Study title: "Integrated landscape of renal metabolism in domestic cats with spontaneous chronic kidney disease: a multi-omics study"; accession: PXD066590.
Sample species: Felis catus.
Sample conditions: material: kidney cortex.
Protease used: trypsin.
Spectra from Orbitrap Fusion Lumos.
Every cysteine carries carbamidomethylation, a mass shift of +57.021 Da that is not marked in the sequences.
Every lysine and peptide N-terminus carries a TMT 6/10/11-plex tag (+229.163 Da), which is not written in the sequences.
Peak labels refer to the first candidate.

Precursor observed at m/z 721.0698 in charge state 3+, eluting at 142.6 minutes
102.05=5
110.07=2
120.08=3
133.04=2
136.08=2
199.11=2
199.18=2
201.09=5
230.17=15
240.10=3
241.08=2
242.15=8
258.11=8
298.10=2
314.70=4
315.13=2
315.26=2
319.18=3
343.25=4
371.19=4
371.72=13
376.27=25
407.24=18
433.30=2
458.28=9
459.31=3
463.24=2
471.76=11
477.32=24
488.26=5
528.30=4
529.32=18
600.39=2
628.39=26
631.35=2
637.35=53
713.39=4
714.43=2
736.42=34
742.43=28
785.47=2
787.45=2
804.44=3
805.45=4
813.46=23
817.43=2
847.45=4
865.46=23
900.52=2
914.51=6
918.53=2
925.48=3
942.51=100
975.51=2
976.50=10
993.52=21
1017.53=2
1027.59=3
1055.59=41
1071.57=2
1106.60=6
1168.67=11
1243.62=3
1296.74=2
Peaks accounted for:
| m/z | ion |
|---|---|
| 102.05 | immonium E |
| 133.04 | immonium C(cam) |
| 201.09 | int AE |
| 230.17 | intact tag |
| 240.10 | int QE-H2O |
| 242.15 | int IQ |
| 258.11 | int QE |
| 315.13 | int NAE |
| 315.26 | a1 |
| 319.18 | y3++ |
| 343.25 | b1 |
| 371.19 | int IQE |
| 376.27 | y1 |
| 458.28 | b2 |
| 459.31 | y2-H2O |
| 477.32 | y2 |
| 488.26 | y6-H2O++ |
| 529.32 | b3 |
| 600.39 | a4 |
| 628.39 | b4 |
| 637.35 | y3 |
| 714.43 | a5 |
| 736.42 | y4 |
| 742.43 | b5 |
| 785.47 | a6 |
| 813.46 | b6 |
| 847.45 | y5-H2O |
| 865.46 | y5 |
| 914.51 | a7 |
| 925.48 | b7-NH3 |
| 942.51 | b7 |
| 975.51 | y6-H2O |
| 976.50 | y6-NH3 |
| 993.52 | y6 |
| 1027.59 | a8 |
| 1055.59 | b8 |
| 1106.60 | y7 |
| 1168.67 | b9 |
| 1296.74 | b10 |
Putative peptide: IDAVNAEIIQEVCTK
Match confidence: confident, 99%
Molecular formula: C88[13C]8H163N21[15N]2O30S | Monoisotopic mass: 2160.1866 Da | Intensity explained: 85% | Backbone bonds with an ion: 14 of 14 | Protein match: Mitochondrial-processing peptidase subunit beta (PMPCB, A0ABI7XW26) | Residues: 442-456 | Taxon: Felis catus | Precursor neutral mass: 2160.188 Da | Stretches of unproven order: none